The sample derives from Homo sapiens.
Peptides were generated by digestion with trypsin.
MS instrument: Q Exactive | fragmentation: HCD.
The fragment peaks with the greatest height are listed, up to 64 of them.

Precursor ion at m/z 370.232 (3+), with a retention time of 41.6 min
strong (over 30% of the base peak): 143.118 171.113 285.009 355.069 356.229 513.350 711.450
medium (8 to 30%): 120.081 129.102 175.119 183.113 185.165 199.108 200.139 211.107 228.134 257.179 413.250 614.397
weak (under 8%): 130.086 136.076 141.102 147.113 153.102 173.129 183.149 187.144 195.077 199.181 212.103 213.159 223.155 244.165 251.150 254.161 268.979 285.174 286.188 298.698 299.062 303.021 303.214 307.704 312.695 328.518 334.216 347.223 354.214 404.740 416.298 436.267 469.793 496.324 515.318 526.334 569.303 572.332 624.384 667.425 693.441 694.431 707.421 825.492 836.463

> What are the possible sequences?
AVLNPTPIKR (very high)

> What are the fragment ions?
a2+ at 143.118 | y4+ at 513.350 | y6+ at 711.450 | b2+ at 171.113 | y6++ at 356.229 | internal LN at 228.134 | y1+ at 175.119 | internal PT at 199.108 | y7++ at 413.250 | y4++ at 257.179 | internal VL-CO at 185.165 | y5+ at 614.397 | y3-NH3++ at 200.139 | y6-H2O++ at 347.223 | internal VL at 213.159 | y6-H2O+ at 693.441 | internal NP at 212.103 | y3+ at 416.298 | y5++ at 307.704 | y8++ at 469.793 | y7+ at 825.492 | y7-NH3++ at 404.740 | y2+ at 303.214 | y2-NH3+ at 286.188 | y5-H2O++ at 298.698 | y4-NH3+ at 496.324 | b2-H2O+ at 153.102